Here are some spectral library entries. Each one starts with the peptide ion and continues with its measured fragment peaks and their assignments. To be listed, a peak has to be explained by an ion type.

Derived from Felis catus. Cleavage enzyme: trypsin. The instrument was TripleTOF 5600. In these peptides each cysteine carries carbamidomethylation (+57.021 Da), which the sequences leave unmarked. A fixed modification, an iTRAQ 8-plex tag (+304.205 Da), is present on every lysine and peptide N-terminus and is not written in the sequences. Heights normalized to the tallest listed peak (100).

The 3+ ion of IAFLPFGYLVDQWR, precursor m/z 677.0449
175.118 53 y(1)
245.137 63 y(3)(2+)
418.303 100 b(1)
489.251 60 y(3)
489.337 78 b(2)
608.406 35 a(3)
636.396 95 b(3)
703.358 50 y(5)
749.483 41 b(4)
816.447 43 y(6)
1280.632 40 y(10)
Certainty: 0.99

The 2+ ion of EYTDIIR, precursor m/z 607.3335
136.075 30 Y immonium
158.093 16 y(1)-NH3
175.120 100 y(1)
271.180 24 y(2)-NH3
288.203 19 y(2)
401.281 58 y(3)
434.251 33 b(1)
516.318 11 y(4)
597.321 13 b(2)
598.336 17 p-H2O(2+)
617.352 20 y(5)
780.430 13 y(6)
813.403 38 b(4)
908.478 11 b(5)-H2O
926.474 17 b(5)
Certainty: 0.90